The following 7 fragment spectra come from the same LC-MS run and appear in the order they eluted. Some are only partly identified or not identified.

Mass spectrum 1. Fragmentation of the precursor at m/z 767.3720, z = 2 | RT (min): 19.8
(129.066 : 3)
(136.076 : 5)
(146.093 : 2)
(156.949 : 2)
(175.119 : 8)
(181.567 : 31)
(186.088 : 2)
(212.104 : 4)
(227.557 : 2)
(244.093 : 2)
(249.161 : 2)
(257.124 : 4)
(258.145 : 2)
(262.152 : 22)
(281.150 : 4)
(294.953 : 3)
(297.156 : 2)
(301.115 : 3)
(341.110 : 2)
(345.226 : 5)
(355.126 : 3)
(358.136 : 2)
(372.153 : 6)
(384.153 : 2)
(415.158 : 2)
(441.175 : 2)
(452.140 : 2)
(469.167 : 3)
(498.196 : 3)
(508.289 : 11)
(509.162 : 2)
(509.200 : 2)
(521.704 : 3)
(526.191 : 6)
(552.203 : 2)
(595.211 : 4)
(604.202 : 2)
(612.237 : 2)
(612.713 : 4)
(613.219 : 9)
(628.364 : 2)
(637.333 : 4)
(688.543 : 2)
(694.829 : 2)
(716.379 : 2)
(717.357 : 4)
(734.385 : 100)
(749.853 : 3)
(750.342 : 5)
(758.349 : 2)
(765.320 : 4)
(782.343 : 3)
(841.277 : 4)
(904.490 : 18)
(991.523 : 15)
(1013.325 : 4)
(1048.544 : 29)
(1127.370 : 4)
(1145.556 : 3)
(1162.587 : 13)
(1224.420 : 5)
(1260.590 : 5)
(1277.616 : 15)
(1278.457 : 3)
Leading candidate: AGQDNGSK[Acetyl]PEYK[Acetyl]R
Conf.: 0.90
Other possibilities: none in contention
Modifications: acetylation on K8 and acetylation on K12
Precursor error: +4.9 ppm
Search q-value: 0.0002
From protein: Nucleolar protein 13 (NOP13, P53883)
Taxon: Saccharomyces cerevisiae
Precursor neutral mass: 1532.729 Da
Residues the ladder does not order: A1-G2
Peaks accounted for:
(129.066 : 3) (b2+)
(136.076 : 5) (immonium Y)
(146.093 : 2) (n/a)
(156.949 : 2) (n/a)
(175.119 : 8) (y1+)
(181.567 : 31) (n/a)
(186.088 : 2) (int(GQ))
(212.104 : 4) (n/a)
(227.557 : 2) (n/a)
(244.093 : 2) (int(QD))
(249.161 : 2) (n/a)
(257.124 : 4) (b3+)
(258.145 : 2) (int(SK[Acetyl]))
(262.152 : 22) (n/a)
(281.150 : 4) (n/a)
(294.953 : 3) (n/a)
(297.156 : 2) (n/a)
(301.115 : 3) (int(GQD))
(341.110 : 2) (n/a)
(345.226 : 5) (y2+)
(355.126 : 3) (b4-NH3+)
(358.136 : 2) (int(QDN))
(372.153 : 6) (b4+)
(384.153 : 2) (n/a)
(415.158 : 2) (int(GQDN))
(441.175 : 2) (n/a)
(452.140 : 2) (n/a)
(469.167 : 3) (b5-NH3+)
(498.196 : 3) (n/a)
(508.289 : 11) (y3+)
(509.162 : 2) (n/a)
(509.200 : 2) (n/a)
(521.704 : 3) (n/a)
(526.191 : 6) (b6-NH3+)
(552.203 : 2) (n/a)
(595.211 : 4) (n/a)
(604.202 : 2) (n/a)
(612.237 : 2) (b7-H2O+)
(612.713 : 4) (n/a)
(613.219 : 9) (b7-NH3+)
(628.364 : 2) (n/a)
(637.333 : 4) (y4+)
(688.543 : 2) (n/a)
(694.829 : 2) (y11-NH3++)
(716.379 : 2) (y5-H2O+)
(717.357 : 4) (y5-NH3+)
(734.385 : 100) (y5+)
(749.853 : 3) (n/a)
(750.342 : 5) (n/a)
(758.349 : 2) (n/a)
(765.320 : 4) (n/a)
(782.343 : 3) (b8-H2O+)
(841.277 : 4) (n/a)
(904.490 : 18) (y6+)
(991.523 : 15) (y7+)
(1013.325 : 4) (n/a)
(1048.544 : 29) (y8+)
(1127.370 : 4) (n/a)
(1145.556 : 3) (y9-NH3+)
(1162.587 : 13) (y9+)
(1224.420 : 5) (n/a)
(1260.590 : 5) (y10-NH3+)
(1277.616 : 15) (y10+)
(1278.457 : 3) (n/a)

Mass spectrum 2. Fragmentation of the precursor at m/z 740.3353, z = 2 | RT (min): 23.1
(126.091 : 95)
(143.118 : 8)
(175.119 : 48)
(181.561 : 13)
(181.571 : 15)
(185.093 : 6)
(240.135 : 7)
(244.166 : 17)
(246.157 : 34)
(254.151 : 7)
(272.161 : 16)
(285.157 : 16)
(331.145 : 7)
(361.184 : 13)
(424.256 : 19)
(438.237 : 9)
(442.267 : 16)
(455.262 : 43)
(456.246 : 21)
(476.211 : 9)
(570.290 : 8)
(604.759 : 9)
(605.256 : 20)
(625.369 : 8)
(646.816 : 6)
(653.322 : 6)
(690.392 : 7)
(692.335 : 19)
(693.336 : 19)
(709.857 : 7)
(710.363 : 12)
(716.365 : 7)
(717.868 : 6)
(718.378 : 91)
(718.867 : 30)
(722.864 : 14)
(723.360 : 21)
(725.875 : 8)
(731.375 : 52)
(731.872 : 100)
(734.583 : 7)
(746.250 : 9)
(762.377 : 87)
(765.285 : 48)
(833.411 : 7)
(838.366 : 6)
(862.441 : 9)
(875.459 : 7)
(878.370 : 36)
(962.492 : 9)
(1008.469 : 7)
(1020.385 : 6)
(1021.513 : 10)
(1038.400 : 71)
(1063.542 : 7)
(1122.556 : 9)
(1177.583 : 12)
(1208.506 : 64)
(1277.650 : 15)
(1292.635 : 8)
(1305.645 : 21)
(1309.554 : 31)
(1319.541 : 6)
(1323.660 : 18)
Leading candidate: K[Acetyl]TK[Acetyl]C[Carbamidomethyl]IC[Carbamidomethyl]EDDAR
Conf.: 0.90
Other possibilities: none in contention
Modifications: acetylation on K1, acetylation on K3, carbamidomethylation on C4 and carbamidomethylation on C6
Precursor error: +4.5 ppm
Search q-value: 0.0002
From protein: Flippase kinase 1 (FPK1, P53739)
Taxon: Saccharomyces cerevisiae
Precursor neutral mass: 1478.656 Da
Residues the ladder does not order: none
Peaks accounted for:
(126.091 : 95) (immonium K(ac)-NH3)
(143.118 : 8) (a1+)
(175.119 : 48) (y1+)
(181.561 : 13) (n/a)
(181.571 : 15) (n/a)
(185.093 : 6) (n/a)
(240.135 : 7) (n/a)
(244.166 : 17) (a2+)
(246.157 : 34) (y2+)
(254.151 : 7) (b2-H2O+)
(272.161 : 16) (b2+)
(285.157 : 16) (n/a)
(331.145 : 7) (n/a)
(361.184 : 13) (y3+)
(424.256 : 19) (b3-H2O+)
(438.237 : 9) (n/a)
(442.267 : 16) (b3+)
(455.262 : 43) (n/a)
(456.246 : 21) (n/a)
(476.211 : 9) (y4+)
(570.290 : 8) (n/a)
(604.759 : 9) (y9++)
(605.256 : 20) (y5+)
(625.369 : 8) (n/a)
(646.816 : 6) (n/a)
(653.322 : 6) (n/a)
(690.392 : 7) (n/a)
(692.335 : 19) (n/a)
(693.336 : 19) (n/a)
(709.857 : 7) (n/a)
(710.363 : 12) (n/a)
(716.365 : 7) (n/a)
(717.868 : 6) (n/a)
(718.378 : 91) (n/a)
(718.867 : 30) (n/a)
(722.864 : 14) (n/a)
(723.360 : 21) (n/a)
(725.875 : 8) (n/a)
(731.375 : 52) (n/a)
(731.872 : 100) (n/a)
(734.583 : 7) (n/a)
(746.250 : 9) (n/a)
(762.377 : 87) (n/a)
(765.285 : 48) (y6+)
(833.411 : 7) (n/a)
(838.366 : 6) (n/a)
(862.441 : 9) (n/a)
(875.459 : 7) (n/a)
(878.370 : 36) (y7+)
(962.492 : 9) (n/a)
(1008.469 : 7) (n/a)
(1020.385 : 6) (y8-H2O+)
(1021.513 : 10) (n/a)
(1038.400 : 71) (y8+)
(1063.542 : 7) (n/a)
(1122.556 : 9) (n/a)
(1177.583 : 12) (n/a)
(1208.506 : 64) (y9+)
(1277.650 : 15) (n/a)
(1292.635 : 8) (n/a)
(1305.645 : 21) (n/a)
(1309.554 : 31) (y10+)
(1319.541 : 6) (n/a)
(1323.660 : 18) (n/a)

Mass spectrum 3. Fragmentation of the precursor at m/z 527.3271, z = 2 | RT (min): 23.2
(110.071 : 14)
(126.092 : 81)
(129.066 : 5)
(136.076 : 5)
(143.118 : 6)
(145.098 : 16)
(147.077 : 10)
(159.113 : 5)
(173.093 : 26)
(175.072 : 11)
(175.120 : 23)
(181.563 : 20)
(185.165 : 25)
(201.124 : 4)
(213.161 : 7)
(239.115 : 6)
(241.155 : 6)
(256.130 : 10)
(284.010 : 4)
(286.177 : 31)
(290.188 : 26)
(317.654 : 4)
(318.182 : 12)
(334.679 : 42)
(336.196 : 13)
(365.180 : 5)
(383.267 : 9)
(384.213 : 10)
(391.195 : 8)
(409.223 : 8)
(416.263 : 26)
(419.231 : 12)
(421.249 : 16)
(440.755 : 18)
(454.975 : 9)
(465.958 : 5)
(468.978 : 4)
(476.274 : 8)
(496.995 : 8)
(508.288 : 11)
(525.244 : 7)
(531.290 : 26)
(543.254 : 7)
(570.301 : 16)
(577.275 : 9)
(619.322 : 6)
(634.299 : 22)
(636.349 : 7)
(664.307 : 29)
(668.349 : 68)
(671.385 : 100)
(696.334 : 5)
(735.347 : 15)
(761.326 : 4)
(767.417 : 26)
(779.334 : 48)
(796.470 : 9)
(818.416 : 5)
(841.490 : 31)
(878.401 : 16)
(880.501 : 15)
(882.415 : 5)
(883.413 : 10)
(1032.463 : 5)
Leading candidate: unidentified
Precursor neutral mass: 1052.640 Da

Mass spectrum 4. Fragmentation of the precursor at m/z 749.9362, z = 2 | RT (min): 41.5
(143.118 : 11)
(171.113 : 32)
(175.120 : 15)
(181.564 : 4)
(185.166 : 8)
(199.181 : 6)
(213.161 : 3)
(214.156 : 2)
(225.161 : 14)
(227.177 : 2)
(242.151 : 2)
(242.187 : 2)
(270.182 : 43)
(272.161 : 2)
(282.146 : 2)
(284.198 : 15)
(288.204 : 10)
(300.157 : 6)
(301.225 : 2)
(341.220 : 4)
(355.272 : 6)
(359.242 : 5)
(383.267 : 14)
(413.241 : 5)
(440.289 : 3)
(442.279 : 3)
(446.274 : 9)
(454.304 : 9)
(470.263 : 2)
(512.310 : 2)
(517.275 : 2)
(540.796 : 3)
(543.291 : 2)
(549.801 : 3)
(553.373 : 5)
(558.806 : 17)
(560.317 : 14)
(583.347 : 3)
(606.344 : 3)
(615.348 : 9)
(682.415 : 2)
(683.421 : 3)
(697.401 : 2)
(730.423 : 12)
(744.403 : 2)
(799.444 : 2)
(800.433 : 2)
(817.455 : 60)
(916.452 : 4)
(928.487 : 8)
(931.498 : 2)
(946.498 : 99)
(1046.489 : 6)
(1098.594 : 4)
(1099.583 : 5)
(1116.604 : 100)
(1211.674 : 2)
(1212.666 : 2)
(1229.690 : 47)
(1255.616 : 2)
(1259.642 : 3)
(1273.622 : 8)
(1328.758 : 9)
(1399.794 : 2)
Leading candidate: VAVIK[Acetyl]ESK[Acetyl]NSAIR
Conf.: 0.90
Other possibilities: none in contention
Modifications: acetylation on K5 and acetylation on K8
Precursor error: +4.2 ppm
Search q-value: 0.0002
From protein: Acyl-CoA desaturase 1 (OLE1, P21147)
Taxon: Saccharomyces cerevisiae
Precursor neutral mass: 1497.858 Da
Residues the ladder does not order: none
Peaks accounted for:
(143.118 : 11) (a2+)
(171.113 : 32) (b2+)
(175.120 : 15) (y1+)
(181.564 : 4) (n/a)
(185.166 : 8) (int(VI-CO))
(199.181 : 6) (n/a)
(213.161 : 3) (int(VI))
(214.156 : 2) (n/a)
(225.161 : 14) (n/a)
(227.177 : 2) (n/a)
(242.151 : 2) (n/a)
(242.187 : 2) (a3+)
(270.182 : 43) (b3+)
(272.161 : 2) (int(SAI))
(282.146 : 2) (int(K[Acetyl]E-H2O))
(284.198 : 15) (int(IK[Acetyl]))
(288.204 : 10) (y2+)
(300.157 : 6) (int(K[Acetyl]E))
(301.225 : 2) (n/a)
(341.220 : 4) (n/a)
(355.272 : 6) (a4+)
(359.242 : 5) (y3+)
(383.267 : 14) (b4+)
(413.241 : 5) (int(IK[Acetyl]E))
(440.289 : 3) (n/a)
(442.279 : 3) (n/a)
(446.274 : 9) (y4+)
(454.304 : 9) (int(AVIK[Acetyl]))
(470.263 : 2) (n/a)
(512.310 : 2) (int(VIK[Acetyl]E))
(517.275 : 2) (n/a)
(540.796 : 3) (n/a)
(543.291 : 2) (y5-NH3+)
(549.801 : 3) (y9-H2O++)
(553.373 : 5) (b5+)
(558.806 : 17) (y9++)
(560.317 : 14) (y5+)
(583.347 : 3) (n/a)
(606.344 : 3) (b11++)
(615.348 : 9) (y10++)
(682.415 : 2) (b6+)
(683.421 : 3) (n/a)
(697.401 : 2) (n/a)
(730.423 : 12) (y6+)
(744.403 : 2) (n/a)
(799.444 : 2) (y7-H2O+)
(800.433 : 2) (y7-NH3+)
(817.455 : 60) (y7+)
(916.452 : 4) (n/a)
(928.487 : 8) (y8-H2O+)
(931.498 : 2) (n/a)
(946.498 : 99) (y8+)
(1046.489 : 6) (n/a)
(1098.594 : 4) (y9-H2O+)
(1099.583 : 5) (y9-NH3+)
(1116.604 : 100) (y9+)
(1211.674 : 2) (b11+)
(1212.666 : 2) (y10-NH3+)
(1229.690 : 47) (y10+)
(1255.616 : 2) (n/a)
(1259.642 : 3) (n/a)
(1273.622 : 8) (n/a)
(1328.758 : 9) (y11+)
(1399.794 : 2) (y12+)

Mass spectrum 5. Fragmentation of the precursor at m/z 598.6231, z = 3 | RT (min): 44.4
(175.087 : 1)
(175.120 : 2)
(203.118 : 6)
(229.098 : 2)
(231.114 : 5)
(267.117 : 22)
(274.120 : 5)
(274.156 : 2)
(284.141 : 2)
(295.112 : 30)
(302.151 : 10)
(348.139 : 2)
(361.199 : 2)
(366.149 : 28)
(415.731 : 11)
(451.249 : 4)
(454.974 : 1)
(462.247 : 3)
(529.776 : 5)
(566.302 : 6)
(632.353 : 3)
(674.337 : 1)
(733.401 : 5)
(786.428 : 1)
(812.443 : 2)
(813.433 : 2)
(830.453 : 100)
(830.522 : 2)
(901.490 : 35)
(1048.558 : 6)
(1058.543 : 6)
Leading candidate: LWEC[Carbamidomethyl]GTGTTIHTFNR with an M+1 precursor
Conf.: 0.55
Other possibilities: none in contention
Precursor neutral mass: 1792.847 Da (M+1 peak)
Peaks accounted for:
(175.087 : 1) (n/a)
(175.120 : 2) (y1+)
(203.118 : 6) (n/a)
(229.098 : 2) (n/a)
(231.114 : 5) (n/a)
(267.117 : 22) (n/a)
(274.120 : 5) (n/a)
(274.156 : 2) (n/a)
(284.141 : 2) (n/a)
(295.112 : 30) (n/a)
(302.151 : 10) (n/a)
(348.139 : 2) (n/a)
(361.199 : 2) (n/a)
(366.149 : 28) (n/a)
(415.731 : 11) (n/a)
(451.249 : 4) (n/a)
(454.974 : 1) (n/a)
(462.247 : 3) (n/a)
(529.776 : 5) (n/a)
(566.302 : 6) (n/a)
(632.353 : 3) (n/a)
(674.337 : 1) (y5+)
(733.401 : 5) (n/a)
(786.428 : 1) (n/a)
(812.443 : 2) (n/a)
(813.433 : 2) (n/a)
(830.453 : 100) (n/a)
(830.522 : 2) (n/a)
(901.490 : 35) (n/a)
(1048.558 : 6) (n/a)
(1058.543 : 6) (n/a)

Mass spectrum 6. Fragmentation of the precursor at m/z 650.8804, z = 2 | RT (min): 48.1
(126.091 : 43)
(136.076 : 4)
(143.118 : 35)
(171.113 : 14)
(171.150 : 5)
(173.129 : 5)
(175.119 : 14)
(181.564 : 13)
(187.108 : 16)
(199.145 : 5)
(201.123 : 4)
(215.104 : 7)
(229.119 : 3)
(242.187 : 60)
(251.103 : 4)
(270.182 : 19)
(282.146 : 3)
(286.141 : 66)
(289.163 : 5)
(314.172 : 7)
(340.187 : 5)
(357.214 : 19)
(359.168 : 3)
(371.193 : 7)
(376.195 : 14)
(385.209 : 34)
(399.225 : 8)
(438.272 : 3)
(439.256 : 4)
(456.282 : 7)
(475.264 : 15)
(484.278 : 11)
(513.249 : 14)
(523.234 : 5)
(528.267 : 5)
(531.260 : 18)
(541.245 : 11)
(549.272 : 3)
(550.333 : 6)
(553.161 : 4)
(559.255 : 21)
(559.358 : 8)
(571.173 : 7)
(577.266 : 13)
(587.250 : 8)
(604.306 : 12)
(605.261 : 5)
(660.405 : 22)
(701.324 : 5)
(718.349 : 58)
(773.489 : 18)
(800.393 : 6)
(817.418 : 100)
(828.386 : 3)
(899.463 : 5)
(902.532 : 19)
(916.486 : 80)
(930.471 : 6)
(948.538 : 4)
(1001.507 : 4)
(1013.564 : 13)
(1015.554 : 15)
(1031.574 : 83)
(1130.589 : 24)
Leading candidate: K[Acetyl]VEELTTK[Acetyl]LR
Conf.: 0.90
Other possibilities: none in contention
Modifications: acetylation on K1 and acetylation on K8
Precursor error: +4.9 ppm
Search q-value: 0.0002
From protein: ATP-dependent RNA helicase eIF4A (TIF1, P10081)
Taxon: Saccharomyces cerevisiae
Precursor neutral mass: 1299.746 Da
Residues the ladder does not order: K1-V2, T7-L9
Peaks accounted for:
(126.091 : 43) (immonium K(ac)-NH3)
(136.076 : 4) (n/a)
(143.118 : 35) (a1+)
(171.113 : 14) (n/a)
(171.150 : 5) (n/a)
(173.129 : 5) (n/a)
(175.119 : 14) (y1+)
(181.564 : 13) (n/a)
(187.108 : 16) (n/a)
(199.145 : 5) (n/a)
(201.123 : 4) (n/a)
(215.104 : 7) (n/a)
(229.119 : 3) (n/a)
(242.187 : 60) (a2+)
(251.103 : 4) (n/a)
(270.182 : 19) (b2+)
(282.146 : 3) (n/a)
(286.141 : 66) (n/a)
(289.163 : 5) (n/a)
(314.172 : 7) (n/a)
(340.187 : 5) (n/a)
(357.214 : 19) (n/a)
(359.168 : 3) (n/a)
(371.193 : 7) (n/a)
(376.195 : 14) (n/a)
(385.209 : 34) (n/a)
(399.225 : 8) (b3+)
(438.272 : 3) (n/a)
(439.256 : 4) (n/a)
(456.282 : 7) (n/a)
(475.264 : 15) (n/a)
(484.278 : 11) (n/a)
(513.249 : 14) (n/a)
(523.234 : 5) (n/a)
(528.267 : 5) (b4+)
(531.260 : 18) (n/a)
(541.245 : 11) (n/a)
(549.272 : 3) (n/a)
(550.333 : 6) (n/a)
(553.161 : 4) (n/a)
(559.255 : 21) (n/a)
(559.358 : 8) (y4+)
(571.173 : 7) (n/a)
(577.266 : 13) (n/a)
(587.250 : 8) (n/a)
(604.306 : 12) (n/a)
(605.261 : 5) (n/a)
(660.405 : 22) (y5+)
(701.324 : 5) (n/a)
(718.349 : 58) (n/a)
(773.489 : 18) (y6+)
(800.393 : 6) (n/a)
(817.418 : 100) (n/a)
(828.386 : 3) (n/a)
(899.463 : 5) (n/a)
(902.532 : 19) (y7+)
(916.486 : 80) (n/a)
(930.471 : 6) (n/a)
(948.538 : 4) (n/a)
(1001.507 : 4) (n/a)
(1013.564 : 13) (n/a)
(1015.554 : 15) (n/a)
(1031.574 : 83) (y8+)
(1130.589 : 24) (n/a)

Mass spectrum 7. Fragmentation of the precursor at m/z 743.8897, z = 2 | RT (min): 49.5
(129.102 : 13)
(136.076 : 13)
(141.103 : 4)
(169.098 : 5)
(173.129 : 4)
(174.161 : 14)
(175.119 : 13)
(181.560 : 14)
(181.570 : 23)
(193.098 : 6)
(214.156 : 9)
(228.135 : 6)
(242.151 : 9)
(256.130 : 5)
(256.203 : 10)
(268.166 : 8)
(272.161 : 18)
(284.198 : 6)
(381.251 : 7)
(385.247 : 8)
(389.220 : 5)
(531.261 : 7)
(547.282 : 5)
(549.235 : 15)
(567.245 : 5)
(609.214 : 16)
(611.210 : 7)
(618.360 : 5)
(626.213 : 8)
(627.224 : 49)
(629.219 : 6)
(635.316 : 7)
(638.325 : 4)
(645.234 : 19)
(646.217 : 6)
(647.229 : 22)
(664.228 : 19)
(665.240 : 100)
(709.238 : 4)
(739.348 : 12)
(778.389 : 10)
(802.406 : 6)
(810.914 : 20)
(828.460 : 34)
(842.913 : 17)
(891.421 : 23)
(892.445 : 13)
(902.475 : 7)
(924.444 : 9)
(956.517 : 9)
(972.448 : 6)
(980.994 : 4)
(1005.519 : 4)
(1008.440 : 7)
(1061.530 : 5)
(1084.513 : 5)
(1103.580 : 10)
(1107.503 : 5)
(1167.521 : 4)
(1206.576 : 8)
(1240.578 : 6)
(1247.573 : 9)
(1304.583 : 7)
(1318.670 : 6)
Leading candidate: PASQFQPLAGDISR
Conf.: 0.99
Other possibilities: none in contention
Modifications: none
Precursor error: +4.9 ppm
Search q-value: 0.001
From protein: Chitobiosyldiphosphodolichol beta-mannosyltransferase (ALG1, P16661)
Taxon: Saccharomyces cerevisiae
Precursor neutral mass: 1485.765 Da
Residues the ladder does not order: P1-A2, P7-A9, G10-S13
Peaks accounted for:
(129.102 : 13) (n/a)
(136.076 : 13) (n/a)
(141.103 : 4) (a2+)
(169.098 : 5) (b2+)
(173.129 : 4) (n/a)
(174.161 : 14) (n/a)
(175.119 : 13) (y1+)
(181.560 : 14) (n/a)
(181.570 : 23) (n/a)
(193.098 : 6) (n/a)
(214.156 : 9) (n/a)
(228.135 : 6) (a3+)
(242.151 : 9) (n/a)
(256.130 : 5) (b3+)
(256.203 : 10) (n/a)
(268.166 : 8) (n/a)
(272.161 : 18) (n/a)
(284.198 : 6) (n/a)
(381.251 : 7) (n/a)
(385.247 : 8) (n/a)
(389.220 : 5) (n/a)
(531.261 : 7) (b5+)
(547.282 : 5) (y5+)
(549.235 : 15) (n/a)
(567.245 : 5) (n/a)
(609.214 : 16) (n/a)
(611.210 : 7) (n/a)
(618.360 : 5) (n/a)
(626.213 : 8) (n/a)
(627.224 : 49) (n/a)
(629.219 : 6) (n/a)
(635.316 : 7) (n/a)
(638.325 : 4) (n/a)
(645.234 : 19) (n/a)
(646.217 : 6) (n/a)
(647.229 : 22) (n/a)
(664.228 : 19) (n/a)
(665.240 : 100) (n/a)
(709.238 : 4) (n/a)
(739.348 : 12) (b7-NH3+)
(778.389 : 10) (n/a)
(802.406 : 6) (n/a)
(810.914 : 20) (n/a)
(828.460 : 34) (y8+)
(842.913 : 17) (n/a)
(891.421 : 23) (n/a)
(892.445 : 13) (n/a)
(902.475 : 7) (n/a)
(924.444 : 9) (n/a)
(956.517 : 9) (y9+)
(972.448 : 6) (n/a)
(980.994 : 4) (n/a)
(1005.519 : 4) (n/a)
(1008.440 : 7) (n/a)
(1061.530 : 5) (n/a)
(1084.513 : 5) (n/a)
(1103.580 : 10) (y10+)
(1107.503 : 5) (n/a)
(1167.521 : 4) (n/a)
(1206.576 : 8) (n/a)
(1240.578 : 6) (n/a)
(1247.573 : 9) (n/a)
(1304.583 : 7) (n/a)
(1318.670 : 6) (y12+)

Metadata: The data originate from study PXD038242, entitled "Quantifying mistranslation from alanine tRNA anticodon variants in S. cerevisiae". Origin (species): Saccharomyces cerevisiae. The study measures how much alanine is wrongly incorporated into yeast proteins when cells express one of 57 alanine tRNAs with altered anticodons. Each strain carries a single-copy plasmid with one tRNA variant under doxycycline induction, and the proteome is analysed by LC-MS/MS to detect substitutions of the codon-specified amino acid by alanine. Conditions of this sample: material: cells; medium: medium lacking leucine and uracil. Proteolysis: trypsin. Fragmentation by HCD; spectra measured on Orbitrap Eclipse.